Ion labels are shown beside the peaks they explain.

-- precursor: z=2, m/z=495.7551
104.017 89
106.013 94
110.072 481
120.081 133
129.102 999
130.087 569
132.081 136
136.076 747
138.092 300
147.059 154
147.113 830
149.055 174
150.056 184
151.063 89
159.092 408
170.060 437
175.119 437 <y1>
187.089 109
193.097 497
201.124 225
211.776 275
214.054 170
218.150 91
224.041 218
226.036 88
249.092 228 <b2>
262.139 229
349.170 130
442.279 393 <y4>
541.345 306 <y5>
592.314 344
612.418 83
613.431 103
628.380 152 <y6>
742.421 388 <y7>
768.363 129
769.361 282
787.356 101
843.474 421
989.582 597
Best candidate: TM(+15.99)NSVPLGR
Reliability: 0.99
Theoretical neutral mass: 989.4964 Da
Precursor mass error: -0.8 ppm
Bond coverage: 5 of 8
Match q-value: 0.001
Organism: Bacillus subtilis
Precursor neutral mass: 989.496 Da
Order not fixed by the main ion series: T1-M2, P6-G8

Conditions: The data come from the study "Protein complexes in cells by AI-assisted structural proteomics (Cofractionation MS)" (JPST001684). Taxon: Bacillus subtilis subsp. subtilis str. 168. Conditions of this sample: strain: 168. The peptides come from proteins digested with trypsin. The instrument was Q Exactive.